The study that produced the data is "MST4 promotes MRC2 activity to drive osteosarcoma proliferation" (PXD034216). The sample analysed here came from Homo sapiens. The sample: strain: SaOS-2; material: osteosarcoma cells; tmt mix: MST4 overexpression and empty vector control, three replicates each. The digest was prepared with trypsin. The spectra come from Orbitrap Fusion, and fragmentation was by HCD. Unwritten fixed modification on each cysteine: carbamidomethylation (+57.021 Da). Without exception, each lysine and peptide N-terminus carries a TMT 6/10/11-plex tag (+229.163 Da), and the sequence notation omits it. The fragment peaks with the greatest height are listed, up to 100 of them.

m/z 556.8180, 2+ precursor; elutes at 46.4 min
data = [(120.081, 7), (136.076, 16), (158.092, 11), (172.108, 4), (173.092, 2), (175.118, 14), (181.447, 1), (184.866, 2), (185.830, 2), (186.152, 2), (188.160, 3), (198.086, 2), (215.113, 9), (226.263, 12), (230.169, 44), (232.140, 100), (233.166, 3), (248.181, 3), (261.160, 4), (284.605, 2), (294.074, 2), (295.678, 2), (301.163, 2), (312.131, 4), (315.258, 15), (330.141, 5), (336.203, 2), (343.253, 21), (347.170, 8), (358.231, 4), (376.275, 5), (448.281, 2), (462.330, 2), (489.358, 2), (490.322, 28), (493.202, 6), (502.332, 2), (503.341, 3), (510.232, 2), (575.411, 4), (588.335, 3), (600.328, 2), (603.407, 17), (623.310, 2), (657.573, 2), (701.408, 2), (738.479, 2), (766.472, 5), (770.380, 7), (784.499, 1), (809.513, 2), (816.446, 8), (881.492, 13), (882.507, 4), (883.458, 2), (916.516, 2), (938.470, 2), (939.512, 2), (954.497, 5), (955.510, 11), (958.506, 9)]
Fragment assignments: y1 +R 175.118 | y2 +G 232.140 | y3 +D 347.170 | y4 +Y 510.232 | y5 +I 623.310 | y6 +F 770.380 | b1 +I 343.253 | b2 +F 490.322 | b3 +I 603.407 | b4 +Y 766.472 | b5 +D 881.492 | y1-NH3 158.092 | y2-NH3 215.113 | y3-NH3 330.141 | y4-NH3 493.202 | a1 315.258 | a2 462.330 | a3 575.411 | int FI-CO 233.166 | int FI 261.160 | F immonium 120.081 | Y immonium 136.076 | cleaved tag 230.169
Proposed sequence: IFIYDGR (0.99)
Modifications: only the fixed ones; Monoisotopic mass: 1111.6229 Da; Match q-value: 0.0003; Protein match: Peptidylprolyl isomerase domain and WD repeat-containing protein 1 (PPWD1, Q96BP3); Taxon: Homo sapiens; Observed mass: 1111.621 Da